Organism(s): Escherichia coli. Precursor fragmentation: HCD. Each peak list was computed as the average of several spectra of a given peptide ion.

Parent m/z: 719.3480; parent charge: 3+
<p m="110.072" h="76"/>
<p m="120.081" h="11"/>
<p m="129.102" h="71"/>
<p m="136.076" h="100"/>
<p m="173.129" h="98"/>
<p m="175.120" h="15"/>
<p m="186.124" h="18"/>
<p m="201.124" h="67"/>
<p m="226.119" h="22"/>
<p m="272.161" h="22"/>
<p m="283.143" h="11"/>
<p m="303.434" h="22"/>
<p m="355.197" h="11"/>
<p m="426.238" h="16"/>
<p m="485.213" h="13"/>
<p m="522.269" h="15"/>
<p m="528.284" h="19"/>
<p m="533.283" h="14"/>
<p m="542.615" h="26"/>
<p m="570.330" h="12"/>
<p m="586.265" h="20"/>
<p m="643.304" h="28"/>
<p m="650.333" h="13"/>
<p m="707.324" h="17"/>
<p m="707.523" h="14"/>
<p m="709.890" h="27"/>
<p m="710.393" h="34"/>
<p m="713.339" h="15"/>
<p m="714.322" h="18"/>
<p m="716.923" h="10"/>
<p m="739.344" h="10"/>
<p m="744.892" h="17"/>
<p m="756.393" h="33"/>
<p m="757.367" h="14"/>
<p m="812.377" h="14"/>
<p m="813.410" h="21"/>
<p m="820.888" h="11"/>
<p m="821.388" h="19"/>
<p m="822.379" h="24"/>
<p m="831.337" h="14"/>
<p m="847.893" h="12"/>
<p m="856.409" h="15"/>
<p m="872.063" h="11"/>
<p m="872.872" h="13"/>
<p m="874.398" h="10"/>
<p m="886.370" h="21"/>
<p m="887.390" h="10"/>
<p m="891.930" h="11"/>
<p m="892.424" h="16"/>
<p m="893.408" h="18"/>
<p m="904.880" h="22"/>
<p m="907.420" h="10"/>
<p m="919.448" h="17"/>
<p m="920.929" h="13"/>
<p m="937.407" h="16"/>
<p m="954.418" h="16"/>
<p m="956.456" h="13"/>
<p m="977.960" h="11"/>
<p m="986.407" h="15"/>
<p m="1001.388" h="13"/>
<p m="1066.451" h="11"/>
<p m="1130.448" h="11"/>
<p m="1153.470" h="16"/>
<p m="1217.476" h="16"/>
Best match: DGNKLDLYGKVDGLHYFSD
Reliability: 90%
PTMs: none | Bonds covered: 6 of 18 | Order not fixed by the main ion series: D1-L5, G9-L14, Y16-D19
Identified fragments:
<p m="110.072" h="76"/> "immonium H"
<p m="120.081" h="11"/> "immonium F"
<p m="129.102" h="71"/> "?"
<p m="136.076" h="100"/> "immonium Y"
<p m="173.129" h="98"/> "?"
<p m="175.120" h="15"/> "?"
<p m="186.124" h="18"/> "?"
<p m="201.124" h="67"/> "?"
<p m="226.119" h="22"/> "?"
<p m="272.161" h="22"/> "?"
<p m="283.143" h="11"/> "?"
<p m="303.434" h="22"/> "?"
<p m="355.197" h="11"/> "?"
<p m="426.238" h="16"/> "?"
<p m="485.213" h="13"/> "?"
<p m="522.269" h="15"/> "?"
<p m="528.284" h="19"/> "b5"
<p m="533.283" h="14"/> "?"
<p m="542.615" h="26"/> "?"
<p m="570.330" h="12"/> "?"
<p m="586.265" h="20"/> "?"
<p m="643.304" h="28"/> "b6"
<p m="650.333" h="13"/> "?"
<p m="707.324" h="17"/> "?"
<p m="707.523" h="14"/> "?"
<p m="709.890" h="27"/> "?"
<p m="710.393" h="34"/> "?"
<p m="713.339" h="15"/> "precursor-H2O 3+"
<p m="714.322" h="18"/> "?"
<p m="716.923" h="10"/> "?"
<p m="739.344" h="10"/> "b7-NH3"
<p m="744.892" h="17"/> "b14 2+"
<p m="756.393" h="33"/> "b7"
<p m="757.367" h="14"/> "y13 2+"
<p m="812.377" h="14"/> "?"
<p m="813.410" h="21"/> "b15 2+"
<p m="820.888" h="11"/> "?"
<p m="821.388" h="19"/> "?"
<p m="822.379" h="24"/> "?"
<p m="831.337" h="14"/> "?"
<p m="847.893" h="12"/> "?"
<p m="856.409" h="15"/> "?"
<p m="872.063" h="11"/> "?"
<p m="872.872" h="13"/> "?"
<p m="874.398" h="10"/> "?"
<p m="886.370" h="21"/> "?"
<p m="887.390" h="10"/> "?"
<p m="891.930" h="11"/> "?"
<p m="892.424" h="16"/> "?"
<p m="893.408" h="18"/> "?"
<p m="904.880" h="22"/> "?"
<p m="907.420" h="10"/> "?"
<p m="919.448" h="17"/> "b8"
<p m="920.929" h="13"/> "?"
<p m="937.407" h="16"/> "?"
<p m="954.418" h="16"/> "?"
<p m="956.456" h="13"/> "?"
<p m="977.960" h="11"/> "?"
<p m="986.407" h="15"/> "?"
<p m="1001.388" h="13"/> "?"
<p m="1066.451" h="11"/> "?"
<p m="1130.448" h="11"/> "?"
<p m="1153.470" h="16"/> "?"
<p m="1217.476" h="16"/> "?"